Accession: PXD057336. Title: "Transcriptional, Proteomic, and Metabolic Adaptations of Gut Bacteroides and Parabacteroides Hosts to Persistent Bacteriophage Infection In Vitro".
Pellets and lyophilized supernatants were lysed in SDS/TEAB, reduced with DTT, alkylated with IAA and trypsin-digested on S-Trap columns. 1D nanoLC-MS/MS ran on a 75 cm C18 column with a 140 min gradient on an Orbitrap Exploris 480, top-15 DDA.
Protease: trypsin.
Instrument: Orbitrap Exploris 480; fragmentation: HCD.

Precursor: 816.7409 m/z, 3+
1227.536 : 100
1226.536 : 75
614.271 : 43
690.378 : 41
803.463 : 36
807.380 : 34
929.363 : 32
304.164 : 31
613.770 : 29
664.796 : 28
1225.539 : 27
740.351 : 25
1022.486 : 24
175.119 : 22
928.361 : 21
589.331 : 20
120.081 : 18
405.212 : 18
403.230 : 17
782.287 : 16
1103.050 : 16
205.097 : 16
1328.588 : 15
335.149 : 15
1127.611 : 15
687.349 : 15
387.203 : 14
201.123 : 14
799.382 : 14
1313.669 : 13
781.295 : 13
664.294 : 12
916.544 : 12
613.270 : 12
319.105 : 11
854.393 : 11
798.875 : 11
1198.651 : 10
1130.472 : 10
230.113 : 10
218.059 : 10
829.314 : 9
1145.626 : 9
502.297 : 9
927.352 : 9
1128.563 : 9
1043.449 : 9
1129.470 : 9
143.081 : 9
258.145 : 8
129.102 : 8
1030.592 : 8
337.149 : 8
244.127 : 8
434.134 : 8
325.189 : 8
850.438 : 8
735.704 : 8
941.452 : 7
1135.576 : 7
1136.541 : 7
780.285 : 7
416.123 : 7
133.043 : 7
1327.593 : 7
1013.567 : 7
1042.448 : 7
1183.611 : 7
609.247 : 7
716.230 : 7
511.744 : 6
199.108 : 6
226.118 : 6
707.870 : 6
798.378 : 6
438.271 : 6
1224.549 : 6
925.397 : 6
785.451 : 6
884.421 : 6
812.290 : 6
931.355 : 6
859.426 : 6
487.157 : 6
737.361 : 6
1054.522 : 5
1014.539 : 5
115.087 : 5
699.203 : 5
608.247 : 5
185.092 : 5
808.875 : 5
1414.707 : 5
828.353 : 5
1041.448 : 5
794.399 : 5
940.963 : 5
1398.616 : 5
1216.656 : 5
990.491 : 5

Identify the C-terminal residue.
R, that is, arginine.

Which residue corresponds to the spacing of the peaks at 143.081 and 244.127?
Delta = 101.046; match: threonine (T) (residue mass 101.048).

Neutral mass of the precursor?
2447.201 Da, from (m/z − 1.00728) × 3.

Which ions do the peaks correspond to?
175.119 y(1) +R, 304.164 y(2) +E, 740.351 y(6), 854.393 y(7) +N, 1022.486 y(9) +PA, 511.744 y(9) 2+, 1136.541 y(10) +N, 1398.616 y(12) +FD, 884.421 y(15) 2+ +LQQ, 940.963 y(16) 2+ +I, 990.491 y(17) 2+ +V, 1054.522 y(19) 2+ +GA, 1103.050 y(20) 2+ +P, 735.704 y(20) 3+, 143.081 b(2) +AA, 244.127 b(3) +T, 226.118 b(3)-H2O, 1128.563 b(22)-H2O 2+, 115.087 a(2), 120.081 imm. F

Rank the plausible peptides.
AATPGAVILQQFDNPANPAMHER, 0.99